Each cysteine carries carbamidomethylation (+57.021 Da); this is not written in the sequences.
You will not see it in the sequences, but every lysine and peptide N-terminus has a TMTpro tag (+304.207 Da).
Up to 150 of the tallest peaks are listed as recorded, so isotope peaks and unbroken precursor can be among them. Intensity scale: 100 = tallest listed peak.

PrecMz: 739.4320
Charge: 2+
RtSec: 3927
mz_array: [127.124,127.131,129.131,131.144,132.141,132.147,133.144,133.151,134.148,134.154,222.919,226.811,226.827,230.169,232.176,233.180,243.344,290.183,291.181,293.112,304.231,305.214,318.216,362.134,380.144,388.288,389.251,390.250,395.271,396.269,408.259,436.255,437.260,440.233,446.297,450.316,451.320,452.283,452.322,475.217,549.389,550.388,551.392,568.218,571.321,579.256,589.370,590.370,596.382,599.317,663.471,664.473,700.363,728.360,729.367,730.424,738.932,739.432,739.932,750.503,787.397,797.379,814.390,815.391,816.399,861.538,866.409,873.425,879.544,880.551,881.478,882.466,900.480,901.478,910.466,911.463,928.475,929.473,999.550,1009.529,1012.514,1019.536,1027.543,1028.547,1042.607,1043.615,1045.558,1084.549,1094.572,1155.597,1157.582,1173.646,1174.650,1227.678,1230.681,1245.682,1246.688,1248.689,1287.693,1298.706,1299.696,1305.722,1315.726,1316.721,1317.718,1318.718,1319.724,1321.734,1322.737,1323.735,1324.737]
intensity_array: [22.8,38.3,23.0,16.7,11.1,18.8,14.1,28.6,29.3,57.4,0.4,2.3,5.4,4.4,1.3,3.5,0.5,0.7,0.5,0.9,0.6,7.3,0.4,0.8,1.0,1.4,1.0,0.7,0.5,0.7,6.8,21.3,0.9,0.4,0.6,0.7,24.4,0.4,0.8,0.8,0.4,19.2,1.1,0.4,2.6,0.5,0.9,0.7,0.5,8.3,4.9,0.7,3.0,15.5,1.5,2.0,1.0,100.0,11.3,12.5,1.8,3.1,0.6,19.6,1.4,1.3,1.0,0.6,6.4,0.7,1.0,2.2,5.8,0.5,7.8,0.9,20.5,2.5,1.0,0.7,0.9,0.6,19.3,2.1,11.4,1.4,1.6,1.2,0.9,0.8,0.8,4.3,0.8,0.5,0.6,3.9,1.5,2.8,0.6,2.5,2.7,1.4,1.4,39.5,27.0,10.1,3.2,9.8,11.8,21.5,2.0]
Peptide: MYESIVK
Confidence: confident
Mods: only the fixed ones
Chemical formula: C55[13C]14H114N10[15N]4O18S
Calculated monoisotopic mass: 1476.8507 Da
Cleavages seen: 6 of 6
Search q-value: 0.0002
Source protein: DNA-directed RNA polymerase subunit beta (rpoB, Q6MJ09)
Protein positions: 1341-1347
Order not fixed by the main ion series: none
Annotated peaks:
451.320: y1
550.388: y2
663.471: y3
750.503: y4
879.544: y5
1042.607: y6
436.255: b1
599.317: b2
728.360: b3
815.391: b4
928.475: b5
1027.543: b6
861.538: y5-H2O
797.379: b4-H2O
910.466: b5-H2O
1009.529: b6-H2O
408.259: a1
571.321: a2
700.363: a3
787.397: a4
900.480: a5
999.550: a6
730.424: p-H2O^2+
739.432: p^2+
293.112: internal YE
362.134: internal YES-H2O
380.144: internal YES
305.214: intact tag
127.124: reporter
127.131: reporter
129.131: reporter
131.144: reporter
132.141: reporter
132.147: reporter
133.144: reporter
133.151: reporter
134.148: reporter
134.154: reporter
437.260: b1 isotope
452.322: y1 isotope
551.392: y2 isotope
664.473: y3 isotope
729.367: b3 isotope
739.932: p^2+ isotope
816.399: b4 isotope
880.551: y5 isotope
901.478: a5 isotope
911.463: b5-H2O isotope
929.473: b5 isotope
1028.547: b6 isotope
1043.615: y6 isotope

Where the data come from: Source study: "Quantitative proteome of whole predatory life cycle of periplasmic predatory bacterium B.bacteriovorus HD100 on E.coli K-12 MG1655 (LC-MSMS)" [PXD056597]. Organism(s): Bdellovibrio bacteriovorus HD100. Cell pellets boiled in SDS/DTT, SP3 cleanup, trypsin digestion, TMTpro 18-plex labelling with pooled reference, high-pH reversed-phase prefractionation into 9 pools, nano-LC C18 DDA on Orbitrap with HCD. Sample conditions: strain: HD100 and K-12 MG1655; material: cell pellet; genotype: wild type; medium: Ca/HEPES buffer. For digestion, trypsin was used. Instrument = Orbitrap Fusion Lumos.